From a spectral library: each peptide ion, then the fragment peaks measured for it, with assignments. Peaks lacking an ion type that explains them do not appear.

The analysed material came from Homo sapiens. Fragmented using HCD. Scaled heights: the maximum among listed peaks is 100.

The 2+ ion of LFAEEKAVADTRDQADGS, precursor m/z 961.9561
201.086,11 (int. AE);
219.112,2 (int. FA);
233.165,27 (a2+);
259.091,4 (int. EE);
261.159,36 (b2+);
330.129,14 (int. AEE);
332.195,21 (b3+);
348.156,7 (int. FAE);
433.242,4 (a4+);
458.221,8 (int. AEEK);
461.237,14 (b4+);
477.195,13 (y5+);
529.262,3 (b10-NH3++);
562.283,8 (a5+);
572.267,2 (b5-H2O+);
590.279,19 (b5+);
667.318,8 (y13++);
718.377,11 (b6+);
731.833,7 (y14++);
748.321,4 (y7+);
761.418,3 (a7+);
771.400,12 (b7-H2O+);
789.412,42 (b7+);
796.363,3 (y15++);
822.872,3 (y16-H2O++);
823.403,3 (b15++);
831.355,3 (y8-H2O+);
831.876,12 (y16++);
849.367,92 (y8+);
880.922,28 (b16++);
888.476,29 (b8+);
952.953,17 (parent-H2O++);
959.517,12 (b9+);
964.393,28 (y9+);
1035.430,76 (y10+);
1074.541,25 (b10+);
1134.497,57 (y11+);
1205.537,100 (y12+);
1333.629,35 (y13+);
1446.707,3 (b13+);
1462.673,20 (y14+);
1591.709,12 (y15+);
1662.746,11 (y16+)
Probability: 0.99

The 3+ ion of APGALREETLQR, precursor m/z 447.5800
112.088,1 (imm R-NH3);
127.087,2 (int. PG-CO);
141.103,8 (a2+);
155.082,5 (int. PG);
158.093,2 (y1-NH3+);
169.098,3 (b2+);
175.120,15 (y1+);
226.120,4 (b3+);
242.152,1 (int. LQ);
286.152,3 (y2-NH3+);
303.179,3 (y2+);
398.253,3 (y3-H2O+);
399.237,1 (y3-NH3+);
416.264,9 (y3+);
423.904,14 (y11+++);
457.739,2 (y7-NH3++);
466.254,2 (y7++);
499.301,2 (y4-H2O+);
514.287,1 (y8-NH3++);
517.312,8 (y4+);
522.796,5 (y8++);
558.315,14 (y9++);
577.818,2 (y10-H2O++);
578.316,5 (y10-NH3++);
586.826,100 (y10++);
626.840,2 (y11-NH3++);
628.345,3 (y5-H2O+);
635.353,12 (y11++);
646.356,5 (y5+);
757.389,6 (y6-H2O+);
775.399,9 (y6+);
914.473,4 (y7-NH3+)
Probability: 0.90

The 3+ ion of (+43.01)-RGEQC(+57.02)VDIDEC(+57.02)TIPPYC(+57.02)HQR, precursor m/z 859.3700
110.071,7 (imm H);
133.043,8 (imm C(cam));
136.075,5 (imm Y);
175.119,8 (y1+);
200.113,6 (b1+);
201.124,4 (int. DI-CO);
215.102,1 (int. VD);
229.117,6 (int. DI);
245.077,11 (int. DE);
337.639,1 (b5++);
344.144,2 (int. DID);
386.175,1 (b3+);
430.695,14 (y6++);
440.236,2 (y3+);
444.683,2 (b7++);
470.709,2 (y7-NH3++);
473.187,3 (int. DIDE);
479.221,75 (y7++);
501.224,2 (b8++);
514.236,5 (b4+);
600.265,2 (y4+);
674.263,2 (b5+);
773.328,15 (b6+);
853.691,2 (parent-NH3+++);
871.331,1 (b7-NH3+);
888.359,15 (b7+);
940.408,8 (y7-NH3+);
957.435,100 (y7+);
1001.439,13 (b8+);
1070.524,2 (y8+);
1099.455,2 (b9-NH3+);
1116.468,13 (b9+);
1151.970,2 (y18-NH3++);
1228.479,2 (b10-NH3+);
1245.527,6 (b10+);
1488.597,6 (b12-H2O+);
1489.567,3 (b12-NH3+);
1506.591,2 (b12+);
1602.650,3 (b13-NH3+);
1619.675,2 (b13+)
Probability: 0.90

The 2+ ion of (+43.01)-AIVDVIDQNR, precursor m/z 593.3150
86.097,100 (imm L/I);
87.056,2 (a1+);
115.051,9 (b1+);
158.092,2 (y1-NH3+);
175.119,14 (y1+);
185.165,7 (int. IV-CO);
187.108,4 (int. VD-CO);
200.139,15 (a2+);
213.160,4 (int. IV);
215.102,9 (int. VD);
228.134,67 (b2+);
272.135,5 (y2-NH3+);
289.162,2 (y2+);
299.206,1 (a3+);
314.170,5 (int. VDV);
327.202,10 (b3+);
328.185,11 (int. IVD);
400.192,5 (y3-NH3+);
417.219,33 (y3+);
442.229,11 (b4+);
515.217,3 (y4-NH3+);
532.247,19 (y4+);
628.304,1 (y5-NH3+);
645.329,28 (y5+);
744.398,24 (y6+);
842.398,2 (y7-NH3+);
859.424,31 (y7+);
958.497,16 (y8+)
Probability: 0.99

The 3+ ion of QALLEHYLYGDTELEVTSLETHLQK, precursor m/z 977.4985
130.086,1 (y1-NH3+);
147.113,4 (y1+);
200.103,2 (b2+);
257.161,1 (y2-H2O+);
258.145,2 (y2-NH3+);
275.171,5 (y2+);
313.187,4 (b3+);
388.257,4 (y3+);
426.273,1 (b4+);
478.265,1 (y8++);
525.315,5 (y4+);
528.788,6 (y9++);
555.313,2 (b5+);
578.323,4 (y10++);
626.362,7 (y5+);
642.846,4 (y11++);
675.349,2 (b6-NH3+);
692.380,2 (b6+);
693.839,2 (b12-H2O++);
694.335,3 (b12-NH3++);
699.386,4 (y12++);
702.844,2 (b12++);
755.406,11 (y6+);
758.358,7 (b13-H2O++);
767.366,11 (b13++);
814.437,2 (y14++);
814.908,4 (b14-H2O++);
823.906,7 (b14++);
838.416,2 (b7-NH3+);
855.437,3 (b7+);
868.490,8 (y7+);
879.418,4 (b15-H2O++);
879.922,6 (b15-NH3++);
888.427,13 (b15++);
900.462,3 (y16++);
911.138,2 (y23+++);
911.466,5 (y23+++ 13C);
928.965,2 (b16-H2O++);
929.454,4 (b16-NH3++);
937.966,5 (b16++);
951.499,3 (b8-NH3+);
955.521,15 (y8+);
968.519,5 (b8+);
971.506,38 (parent-H2O+++);
971.829,100 (parent-NH3+++);
979.973,4 (b17-NH3++);
981.991,3 (y17++);
988.487,4 (b17++);
1023.494,2 (b18-NH3++);
1038.533,5 (y18++);
1056.568,28 (y9+);
1114.560,3 (b9-NH3+);
1120.062,4 (y19++);
1131.579,5 (b9+);
1155.639,12 (y10+);
1244.611,1 (y21-NH3++);
1253.123,4 (y21++);
1263.622,2 (b22-NH3++);
1272.117,2 (b22++);
1284.683,8 (y11+);
1303.623,2 (b11+);
1309.662,3 (y22++);
1320.159,2 (b23-NH3++);
1328.668,3 (b23++);
1366.197,1 (y23++);
1384.174,2 (b24-NH3++);
1392.690,3 (b24++);
1397.757,3 (y12+);
1516.698,3 (b13-NH3+);
1533.716,3 (b13+)
Probability: 0.99